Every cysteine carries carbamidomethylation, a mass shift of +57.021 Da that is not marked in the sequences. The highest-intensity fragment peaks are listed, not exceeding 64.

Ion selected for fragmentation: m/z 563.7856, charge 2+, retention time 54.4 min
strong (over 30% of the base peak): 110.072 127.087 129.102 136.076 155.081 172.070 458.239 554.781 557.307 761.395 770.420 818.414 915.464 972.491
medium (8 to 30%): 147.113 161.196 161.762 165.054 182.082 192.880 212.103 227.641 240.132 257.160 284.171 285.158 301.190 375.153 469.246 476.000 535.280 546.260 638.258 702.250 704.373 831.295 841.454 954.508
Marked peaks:
127.087  a2
129.102  y1-H2O
147.113  y1
155.081  b2
212.103  b3
301.190  y3
458.239  y10^2
535.280  y12^2
554.781  precursor-H2O^2
557.307  y6
704.373  y7
761.395  y8
818.414  y9
915.464  y10
972.491  y11
Best match: GPGPGGFGAQGPK (high, 99%)
Modifications: none | Monoisotopic mass: 1125.5567 Da | Precursor error: -0.1 ppm | Share of listed intensity explained: 55% | Bond coverage: 9 of 12 | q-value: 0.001 | Peptide ends: one end was not made by the enzyme | Residues whose order the peaks leave open: G8-Q10, G11-P12

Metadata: Digestion protease: trypsin. Peptides were fragmented with HCD.